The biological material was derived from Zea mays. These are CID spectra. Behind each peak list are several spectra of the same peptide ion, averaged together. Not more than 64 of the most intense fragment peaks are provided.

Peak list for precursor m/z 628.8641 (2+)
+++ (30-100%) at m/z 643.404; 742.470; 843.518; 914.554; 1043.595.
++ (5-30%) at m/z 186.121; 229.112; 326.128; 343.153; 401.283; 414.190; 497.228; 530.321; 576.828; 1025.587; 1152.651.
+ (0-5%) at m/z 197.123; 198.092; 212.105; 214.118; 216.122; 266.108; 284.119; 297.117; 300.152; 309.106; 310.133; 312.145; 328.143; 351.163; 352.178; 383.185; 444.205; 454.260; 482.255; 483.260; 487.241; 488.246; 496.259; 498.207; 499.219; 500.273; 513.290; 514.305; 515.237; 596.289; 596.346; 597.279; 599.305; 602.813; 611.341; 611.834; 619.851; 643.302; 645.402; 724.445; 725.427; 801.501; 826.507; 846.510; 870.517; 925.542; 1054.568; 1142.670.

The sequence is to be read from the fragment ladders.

The precursor at m/z 628.8641, charge 2+, has a neutral mass of 1255.714 Da.

The y series goes from the C-terminus, and its starting value is water plus a proton (19.018):
y(n) 401.283: +382.265 = an open gap
y(n) 530.321: +129.038 = E
y(n) 643.404: +113.083 = L/I
y(n) 742.470: +99.066 = V
y(n) 843.518: +101.048 = T
y(n) 914.554: +71.036 = A
y(n) 1043.595: +129.041 = E
y(n) 1142.670: +99.075 = V
From the end of the y ladder to the whole peptide (MH+): 114.05 = N

b series, N-terminal end first, starting from the mass of a proton (1.007):
b2 214.118: +213.111 = maybe G + R, or N + V; order not shown
b3 343.153: +129.035 = E
b4 414.190: +71.037 = A
b5 515.237: +101.047 = T

Partial sequence: NVEATVLE[gap 382.265]. L stands for leucine or isoleucine, which have the same mass.

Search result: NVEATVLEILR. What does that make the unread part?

382.265: ILR, 382.269 by calculation
Peptide mass: 1255.714 Da (calculated).

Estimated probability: 99%
Assignments: 401.283 y(3), 530.321 y(4), 643.404 y(5), 742.470 y(6), 843.518 y(7), 914.554 y(8), 1043.595 y(9), 1142.670 y(10), 214.118 b(2), 343.153 b(3), 414.190 b(4), 515.237 b(5), 513.290 y(4)-NH3, 1025.587 y(9)-H2O, 326.128 b(3)-NH3, 497.228 b(5)-H2O, 498.207 b(5)-NH3, 596.289 b(6)-H2O, 597.279 b(6)-NH3, 186.121 a(2), 487.241 a(5), 619.851 precursor-H2O 2+, 229.112 internal VE, 300.152 internal VEA